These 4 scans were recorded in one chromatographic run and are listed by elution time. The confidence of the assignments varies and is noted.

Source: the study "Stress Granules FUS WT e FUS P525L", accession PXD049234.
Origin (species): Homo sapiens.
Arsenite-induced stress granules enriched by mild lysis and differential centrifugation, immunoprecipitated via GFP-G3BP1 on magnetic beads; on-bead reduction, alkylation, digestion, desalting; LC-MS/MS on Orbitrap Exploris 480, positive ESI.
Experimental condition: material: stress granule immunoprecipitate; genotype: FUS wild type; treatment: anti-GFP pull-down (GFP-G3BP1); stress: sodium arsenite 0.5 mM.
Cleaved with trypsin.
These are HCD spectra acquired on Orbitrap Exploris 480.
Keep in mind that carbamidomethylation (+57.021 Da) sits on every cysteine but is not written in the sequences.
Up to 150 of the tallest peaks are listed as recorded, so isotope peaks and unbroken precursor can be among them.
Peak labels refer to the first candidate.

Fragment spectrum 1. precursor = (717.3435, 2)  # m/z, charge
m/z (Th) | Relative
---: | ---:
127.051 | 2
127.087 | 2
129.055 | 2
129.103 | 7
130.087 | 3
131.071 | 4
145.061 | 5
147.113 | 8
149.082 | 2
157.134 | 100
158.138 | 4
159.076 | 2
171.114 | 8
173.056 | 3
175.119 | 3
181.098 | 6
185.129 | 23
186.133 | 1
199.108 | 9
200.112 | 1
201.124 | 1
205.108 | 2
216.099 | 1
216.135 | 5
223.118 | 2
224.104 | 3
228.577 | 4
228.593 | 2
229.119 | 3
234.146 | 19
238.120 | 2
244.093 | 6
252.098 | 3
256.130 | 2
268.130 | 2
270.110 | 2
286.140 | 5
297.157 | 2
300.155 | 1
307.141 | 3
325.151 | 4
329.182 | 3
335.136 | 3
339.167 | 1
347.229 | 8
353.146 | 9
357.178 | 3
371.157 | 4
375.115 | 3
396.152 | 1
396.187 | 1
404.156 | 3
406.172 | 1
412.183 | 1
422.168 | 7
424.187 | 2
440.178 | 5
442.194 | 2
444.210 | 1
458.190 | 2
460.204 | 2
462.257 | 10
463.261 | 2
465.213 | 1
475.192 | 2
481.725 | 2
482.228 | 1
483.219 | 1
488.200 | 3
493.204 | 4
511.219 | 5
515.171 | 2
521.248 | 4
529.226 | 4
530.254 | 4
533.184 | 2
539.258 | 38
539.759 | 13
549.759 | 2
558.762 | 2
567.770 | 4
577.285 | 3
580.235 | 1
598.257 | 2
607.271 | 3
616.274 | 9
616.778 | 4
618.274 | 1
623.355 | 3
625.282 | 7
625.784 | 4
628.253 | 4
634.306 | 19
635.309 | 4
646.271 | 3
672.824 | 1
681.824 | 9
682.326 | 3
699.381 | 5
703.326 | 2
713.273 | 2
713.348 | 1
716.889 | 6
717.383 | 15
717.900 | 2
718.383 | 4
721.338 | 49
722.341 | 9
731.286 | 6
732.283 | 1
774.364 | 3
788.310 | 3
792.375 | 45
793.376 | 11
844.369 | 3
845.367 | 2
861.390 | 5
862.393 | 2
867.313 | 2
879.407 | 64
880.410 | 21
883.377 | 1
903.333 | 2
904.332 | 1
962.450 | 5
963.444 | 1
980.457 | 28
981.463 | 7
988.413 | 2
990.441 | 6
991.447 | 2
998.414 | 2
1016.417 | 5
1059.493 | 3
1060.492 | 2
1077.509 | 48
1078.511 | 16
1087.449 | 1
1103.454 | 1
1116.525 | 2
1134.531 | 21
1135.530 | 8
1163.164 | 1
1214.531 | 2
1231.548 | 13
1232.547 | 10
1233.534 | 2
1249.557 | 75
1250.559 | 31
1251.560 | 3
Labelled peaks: none
Top candidate: unassigned
Several fragments fit a peptide of similar m/z: AINGPTSASGDDISK, charge 2, m/z 716.85; its peaks: y1 (147.113) | b2 (185.129) | y2 (234.146) | y3 (347.229) | y4 (462.257) | y5 (577.285) | y6 (634.306) | y7 (721.338) | y8 (792.375) | y9 (879.407) | y10 (980.457) | y11 (1077.509) | y12 (1134.531)

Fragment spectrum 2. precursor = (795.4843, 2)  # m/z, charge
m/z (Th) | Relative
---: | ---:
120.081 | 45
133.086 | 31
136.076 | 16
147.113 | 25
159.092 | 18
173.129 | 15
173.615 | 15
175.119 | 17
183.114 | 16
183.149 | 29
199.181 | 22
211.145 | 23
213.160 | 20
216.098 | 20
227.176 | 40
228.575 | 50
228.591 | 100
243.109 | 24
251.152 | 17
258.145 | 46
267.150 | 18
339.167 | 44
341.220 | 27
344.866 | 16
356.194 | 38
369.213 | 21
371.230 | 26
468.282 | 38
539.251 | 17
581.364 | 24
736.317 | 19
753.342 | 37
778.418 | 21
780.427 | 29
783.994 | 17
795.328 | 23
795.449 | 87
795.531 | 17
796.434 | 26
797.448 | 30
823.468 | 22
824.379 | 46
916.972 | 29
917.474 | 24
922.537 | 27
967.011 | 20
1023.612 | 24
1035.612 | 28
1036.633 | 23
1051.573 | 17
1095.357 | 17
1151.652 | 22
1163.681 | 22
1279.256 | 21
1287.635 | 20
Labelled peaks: none
Top candidate: no reliable match

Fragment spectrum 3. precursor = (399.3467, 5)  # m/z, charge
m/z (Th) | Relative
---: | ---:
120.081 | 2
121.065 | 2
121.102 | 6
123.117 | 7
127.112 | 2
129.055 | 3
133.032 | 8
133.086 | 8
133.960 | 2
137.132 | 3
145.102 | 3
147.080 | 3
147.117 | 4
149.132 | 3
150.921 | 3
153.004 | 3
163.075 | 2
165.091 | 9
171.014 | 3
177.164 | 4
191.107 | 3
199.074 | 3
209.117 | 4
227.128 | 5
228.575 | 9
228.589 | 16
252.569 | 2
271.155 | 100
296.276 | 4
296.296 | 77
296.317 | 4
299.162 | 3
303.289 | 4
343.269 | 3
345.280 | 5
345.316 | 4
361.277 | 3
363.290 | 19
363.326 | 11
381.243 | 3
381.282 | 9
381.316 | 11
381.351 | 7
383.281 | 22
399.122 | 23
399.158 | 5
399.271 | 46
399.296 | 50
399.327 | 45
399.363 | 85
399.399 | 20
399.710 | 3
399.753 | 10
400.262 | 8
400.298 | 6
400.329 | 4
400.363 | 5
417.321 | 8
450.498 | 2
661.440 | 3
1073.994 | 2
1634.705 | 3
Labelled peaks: none
Top candidate: none found

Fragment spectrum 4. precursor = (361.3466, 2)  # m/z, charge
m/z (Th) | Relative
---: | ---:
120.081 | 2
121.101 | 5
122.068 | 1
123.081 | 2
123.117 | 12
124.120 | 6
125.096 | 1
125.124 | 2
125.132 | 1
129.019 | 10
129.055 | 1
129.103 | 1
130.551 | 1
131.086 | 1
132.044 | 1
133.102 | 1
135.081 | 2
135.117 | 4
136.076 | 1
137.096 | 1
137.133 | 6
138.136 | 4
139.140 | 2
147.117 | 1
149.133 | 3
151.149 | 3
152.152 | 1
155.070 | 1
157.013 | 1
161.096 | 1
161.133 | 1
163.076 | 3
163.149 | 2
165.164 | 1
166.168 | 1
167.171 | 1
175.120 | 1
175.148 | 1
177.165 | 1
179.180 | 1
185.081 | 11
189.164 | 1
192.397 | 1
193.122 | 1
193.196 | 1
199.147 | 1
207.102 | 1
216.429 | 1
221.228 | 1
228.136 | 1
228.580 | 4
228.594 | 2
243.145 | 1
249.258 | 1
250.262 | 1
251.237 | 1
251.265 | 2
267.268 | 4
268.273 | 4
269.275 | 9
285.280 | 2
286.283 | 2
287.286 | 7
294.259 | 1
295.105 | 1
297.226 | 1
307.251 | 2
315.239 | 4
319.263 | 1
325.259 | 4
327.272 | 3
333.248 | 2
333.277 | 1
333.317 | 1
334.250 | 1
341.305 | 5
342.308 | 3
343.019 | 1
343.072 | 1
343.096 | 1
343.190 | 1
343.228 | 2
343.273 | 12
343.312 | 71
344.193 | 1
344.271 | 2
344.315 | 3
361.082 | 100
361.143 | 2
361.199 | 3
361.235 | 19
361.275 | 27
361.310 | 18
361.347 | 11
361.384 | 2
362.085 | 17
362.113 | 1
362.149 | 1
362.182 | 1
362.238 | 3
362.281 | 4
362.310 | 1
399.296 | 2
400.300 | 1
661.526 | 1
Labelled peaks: none
Top candidate: no confident match